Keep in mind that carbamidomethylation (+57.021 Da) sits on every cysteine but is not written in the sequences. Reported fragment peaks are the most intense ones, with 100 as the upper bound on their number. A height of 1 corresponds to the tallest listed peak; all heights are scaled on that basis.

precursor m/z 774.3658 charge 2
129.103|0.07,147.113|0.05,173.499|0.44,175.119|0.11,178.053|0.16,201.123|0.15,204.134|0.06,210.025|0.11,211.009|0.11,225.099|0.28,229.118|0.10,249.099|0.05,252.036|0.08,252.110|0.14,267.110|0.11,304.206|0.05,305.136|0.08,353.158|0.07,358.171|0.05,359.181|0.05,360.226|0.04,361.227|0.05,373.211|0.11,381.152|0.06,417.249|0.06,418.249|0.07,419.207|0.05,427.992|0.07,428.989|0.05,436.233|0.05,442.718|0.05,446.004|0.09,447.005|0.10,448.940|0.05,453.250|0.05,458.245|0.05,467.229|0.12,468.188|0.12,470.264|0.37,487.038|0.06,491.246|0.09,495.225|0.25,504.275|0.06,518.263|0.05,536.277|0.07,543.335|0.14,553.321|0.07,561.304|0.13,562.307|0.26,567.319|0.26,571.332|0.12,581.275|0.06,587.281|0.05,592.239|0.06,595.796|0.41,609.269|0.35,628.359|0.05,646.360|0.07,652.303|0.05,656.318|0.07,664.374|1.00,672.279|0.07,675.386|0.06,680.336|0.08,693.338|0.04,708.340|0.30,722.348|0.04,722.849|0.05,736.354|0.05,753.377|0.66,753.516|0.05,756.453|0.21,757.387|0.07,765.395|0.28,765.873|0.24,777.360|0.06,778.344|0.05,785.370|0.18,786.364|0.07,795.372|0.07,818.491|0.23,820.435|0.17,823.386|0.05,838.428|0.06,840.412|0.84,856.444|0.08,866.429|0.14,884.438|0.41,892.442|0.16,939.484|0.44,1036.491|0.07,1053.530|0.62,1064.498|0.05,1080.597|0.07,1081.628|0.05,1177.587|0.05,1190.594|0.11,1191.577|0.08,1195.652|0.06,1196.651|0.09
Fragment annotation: 840.412 y7; 753.377 y6; 1053.530 y9; 939.484 y8; 595.796 y10++; 609.269 b5; 708.340 b6; 495.225 b4; 765.873 precursor-NH3++; 892.442 b8; 201.123 a2; 467.229 a4; 175.119 y1; 1190.594 y10; 229.118 b2; 656.318 y5; 795.372 b7; 1036.491 y9-NH3; 581.275 a5; 592.239 b5-NH3; 777.360 b7-H2O; 587.281 y10-NH3++; 358.171 b3; 518.263 y9-H2O++; 778.344 b7-NH3; 736.354 y6-NH3; 823.386 y7-NH3; 436.233 y3; 419.207 y3-NH3
Likeliest peptide: DLEHNVSPGYNFR
Confidence in the match: confident, 99%
Mods: none; Molecular formula: C68H98N20O22; Monoisotopic mass: 1546.7165 Da; Precursor error: +0.4 ppm; Intensity explained: 40%; Backbone bonds with an ion: 9 of 12; From protein: P2X purinoceptor 4 (P2rx4, Q9JJX6); Taxon: Mus musculus; Neutral mass: 1546.717 Da

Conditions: The sample under study is from Mus musculus. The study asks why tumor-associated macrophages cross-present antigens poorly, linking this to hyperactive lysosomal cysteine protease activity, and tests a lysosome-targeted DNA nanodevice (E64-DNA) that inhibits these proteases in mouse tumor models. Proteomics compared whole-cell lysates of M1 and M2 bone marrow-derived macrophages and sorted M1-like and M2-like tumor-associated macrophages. The proteins had been digested by trypsin. The instrument in this experiment was Orbitrap Fusion Lumos; ions were fragmented by HCD.